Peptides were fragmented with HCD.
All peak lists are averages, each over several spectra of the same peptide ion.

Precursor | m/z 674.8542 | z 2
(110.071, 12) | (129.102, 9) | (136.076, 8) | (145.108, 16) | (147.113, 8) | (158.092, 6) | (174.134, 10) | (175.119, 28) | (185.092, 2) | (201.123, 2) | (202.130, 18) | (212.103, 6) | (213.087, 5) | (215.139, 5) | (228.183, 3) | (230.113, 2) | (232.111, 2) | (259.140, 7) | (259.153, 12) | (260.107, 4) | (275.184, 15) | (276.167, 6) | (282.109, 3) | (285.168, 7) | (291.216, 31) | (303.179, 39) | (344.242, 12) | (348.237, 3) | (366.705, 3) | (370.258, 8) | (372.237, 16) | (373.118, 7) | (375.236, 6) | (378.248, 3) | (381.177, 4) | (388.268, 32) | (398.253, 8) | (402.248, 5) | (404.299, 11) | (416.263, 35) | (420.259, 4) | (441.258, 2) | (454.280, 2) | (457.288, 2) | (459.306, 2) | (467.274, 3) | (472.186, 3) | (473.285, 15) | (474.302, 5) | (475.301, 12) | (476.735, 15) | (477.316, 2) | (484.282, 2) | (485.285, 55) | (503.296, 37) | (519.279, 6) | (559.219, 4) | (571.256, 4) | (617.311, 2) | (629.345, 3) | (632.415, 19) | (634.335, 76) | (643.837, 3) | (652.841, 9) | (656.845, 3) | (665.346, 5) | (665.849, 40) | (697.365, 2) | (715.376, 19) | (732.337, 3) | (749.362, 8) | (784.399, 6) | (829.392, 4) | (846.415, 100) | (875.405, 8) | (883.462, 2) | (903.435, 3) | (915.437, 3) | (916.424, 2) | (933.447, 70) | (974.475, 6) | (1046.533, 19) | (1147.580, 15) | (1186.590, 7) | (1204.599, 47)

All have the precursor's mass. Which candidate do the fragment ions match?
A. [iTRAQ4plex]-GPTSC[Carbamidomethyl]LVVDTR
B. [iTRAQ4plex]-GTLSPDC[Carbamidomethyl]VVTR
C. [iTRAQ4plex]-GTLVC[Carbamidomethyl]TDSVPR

[iTRAQ4plex]-GTLSPDC[Carbamidomethyl]VVTR, choice B. Count the b and y ions that match: 4 for A, 17 for B and 7 for C.

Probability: 99%
Assignments:
  145.108 tag ion
  158.092 y1-NH3
  174.134 a1
  175.119 y1
  185.092 internal SP
  201.123 internal LS
  202.130 b1
  213.087 internal PD
  215.139 internal TL
  232.111 internal C[Carbamidomethyl]V-CO
  259.140 y2-NH3
  260.107 internal C[Carbamidomethyl]V
  275.184 a2
  276.167 y2
  285.168 b2-H2O
  303.179 b2
  373.118 internal PDC[Carbamidomethyl]
  375.236 y3
  388.268 a3
  398.253 b3-H2O
  416.263 b3
  472.186 internal PDC[Carbamidomethyl]V
  474.302 y4
  475.301 a4
  485.285 b4-H2O
  503.296 b4
  571.256 internal PDC[Carbamidomethyl]VV
  617.311 y5-NH3
  634.335 y5
  665.849 p-H2O²⁺
  697.365 b6-H2O
  715.376 b6
  732.337 y6-NH3
  749.362 y6
  829.392 y7-NH3
  846.415 y7
  875.405 b7
  915.437 y8-H2O
  916.424 y8-NH3
  933.447 y8
  974.475 b8
  1046.533 y9
  1147.580 y10